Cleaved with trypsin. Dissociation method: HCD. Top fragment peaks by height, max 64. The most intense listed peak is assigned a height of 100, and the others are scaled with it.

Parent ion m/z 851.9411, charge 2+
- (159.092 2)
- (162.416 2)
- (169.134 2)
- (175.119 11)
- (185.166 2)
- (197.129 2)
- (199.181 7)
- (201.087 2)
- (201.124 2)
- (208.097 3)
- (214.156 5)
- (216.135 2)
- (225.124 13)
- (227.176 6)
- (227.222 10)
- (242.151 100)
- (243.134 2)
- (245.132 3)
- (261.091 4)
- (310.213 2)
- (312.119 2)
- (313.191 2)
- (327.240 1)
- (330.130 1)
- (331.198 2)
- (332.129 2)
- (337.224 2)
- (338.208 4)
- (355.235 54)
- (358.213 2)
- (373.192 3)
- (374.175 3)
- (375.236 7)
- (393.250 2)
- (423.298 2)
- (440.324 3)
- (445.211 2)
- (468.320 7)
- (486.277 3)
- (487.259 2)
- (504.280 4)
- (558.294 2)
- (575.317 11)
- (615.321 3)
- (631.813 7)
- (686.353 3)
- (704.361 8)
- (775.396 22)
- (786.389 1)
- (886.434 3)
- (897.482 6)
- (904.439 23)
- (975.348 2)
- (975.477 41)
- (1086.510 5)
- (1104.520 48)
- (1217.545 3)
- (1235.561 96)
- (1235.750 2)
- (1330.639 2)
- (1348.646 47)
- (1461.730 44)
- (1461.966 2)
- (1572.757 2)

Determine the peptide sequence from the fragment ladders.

The precursor m/z of 851.9411 at charge 2+ translates to a neutral mass of 1701.868 Da.

Take water plus a proton (19.018) as the start and read the y series from the C-terminus:
y1 175.119: +156.101 = R
y3 375.236: +200.117 = tentatively L/I + S, or T + V, order unknown
y4 504.280: +129.044 = E
y5 575.317: +71.037 = A
y6 704.361: +129.044 = E
y7 775.396: +71.035 = A
y8 904.439: +129.043 = E
y9 975.477: +71.038 = A
y10 1104.520: +129.043 = E
y11 1235.561: +131.041 = M
y12 1348.646: +113.085 = L/I
y13 1461.730: +113.084 = L/I
Beyond the last y ion, up to the whole peptide (MH+): 241.14 = tentatively L/I + Q, order unknown

b ions: N-terminus first, starting mass one proton (1.007):
b2 242.151: +241.144 = tentatively L/I + Q, order unknown
b3 355.235: +113.084 = L/I
b4 468.320: +113.085 = L/I

Together the steps give [gap 241.144]LLMEAEAEAE[gap 200.117]R, with each open stretch written as its mass. Each L may be isoleucine.

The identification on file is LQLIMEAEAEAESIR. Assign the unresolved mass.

241.144: LQ, 241.143 by calculation
200.117: SI, 200.116 by calculation
Whole peptide: calculated 1701.861 Da, measured 1701.868.

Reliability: confident
Fragment matches: 175.12 = y1, 375.24 = y3, 504.28 = y4, 575.32 = y5, 704.36 = y6, 775.40 = y7, 904.44 = y8, 975.48 = y9, 1104.52 = y10, 1235.56 = y11, 1348.65 = y12, 1461.73 = y13, 242.15 = b2, 355.24 = b3, 468.32 = b4, 358.21 = y3-NH3, 558.29 = y5-NH3, 686.35 = y6-H2O, 886.43 = y8-H2O, 1086.51 = y10-H2O, 1217.55 = y11-H2O, 1330.64 = y12-H2O, 1572.76 = y14-NH3, 786.39 = y14-H2O++, 225.12 = b2-NH3, 337.22 = b3-H2O, 338.21 = b3-NH3, 214.16 = a2, 327.24 = a3, 440.32 = a4, 199.18 = internal LI-CO, 201.09 = internal EA, 201.12 = internal SI, 227.18 = internal LI, 245.13 = internal IM, 261.09 = internal ME, 312.12 = internal EAE-H2O, 330.13 = internal EAE, 332.13 = internal MEA, 374.18 = internal IME, 445.21 = internal IMEA, 486.28 = internal QLIM, 487.26 = internal LIME